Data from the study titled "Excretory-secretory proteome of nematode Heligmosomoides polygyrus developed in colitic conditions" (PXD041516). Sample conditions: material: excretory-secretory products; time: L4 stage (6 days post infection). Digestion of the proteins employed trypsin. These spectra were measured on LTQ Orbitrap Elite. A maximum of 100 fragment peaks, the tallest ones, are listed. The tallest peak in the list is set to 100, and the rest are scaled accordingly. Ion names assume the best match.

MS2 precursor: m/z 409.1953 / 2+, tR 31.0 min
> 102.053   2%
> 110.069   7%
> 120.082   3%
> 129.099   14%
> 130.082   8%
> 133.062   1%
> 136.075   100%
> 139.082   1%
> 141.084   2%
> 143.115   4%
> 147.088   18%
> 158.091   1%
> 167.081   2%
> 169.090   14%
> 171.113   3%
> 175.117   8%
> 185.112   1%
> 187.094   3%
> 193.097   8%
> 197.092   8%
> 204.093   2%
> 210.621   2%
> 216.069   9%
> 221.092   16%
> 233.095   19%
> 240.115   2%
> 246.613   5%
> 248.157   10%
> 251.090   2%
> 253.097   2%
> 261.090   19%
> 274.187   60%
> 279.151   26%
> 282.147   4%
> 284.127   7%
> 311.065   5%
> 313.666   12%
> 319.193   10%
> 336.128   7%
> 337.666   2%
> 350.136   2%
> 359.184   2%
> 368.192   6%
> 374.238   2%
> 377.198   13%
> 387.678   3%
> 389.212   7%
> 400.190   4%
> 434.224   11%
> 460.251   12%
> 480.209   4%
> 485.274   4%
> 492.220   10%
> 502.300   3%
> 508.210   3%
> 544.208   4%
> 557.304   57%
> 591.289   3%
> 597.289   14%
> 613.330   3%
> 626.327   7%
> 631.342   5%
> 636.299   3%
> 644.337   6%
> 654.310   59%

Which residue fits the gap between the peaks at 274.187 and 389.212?
Between the peaks lies a gap of 115.025, matching aspartate (D), for which the residue mass is 115.027.

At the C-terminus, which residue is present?
Residue: arginine (R).

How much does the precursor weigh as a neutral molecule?
816.376 Da, which is the difference m/z − 1.00728 multiplied by 2.

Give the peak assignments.
175.12: y1
274.19: y2
389.21: y3
460.25: y4
557.30: y5
644.34: y6
261.09: b2
544.21: b5
158.09: y1-NH3
626.33: y6-H2O
313.67: y6-H2O(2+)
233.10: a2
400.19: precursor-H2O(2+)
284.13: int PAD

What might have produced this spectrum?
(ac)-MSPADVR (confidence 0.99)

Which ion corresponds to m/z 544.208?
Ion b5 is the peak at m/z 544.208: the first 5 residues (MSPAD), charge 1+.

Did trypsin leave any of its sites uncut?
No.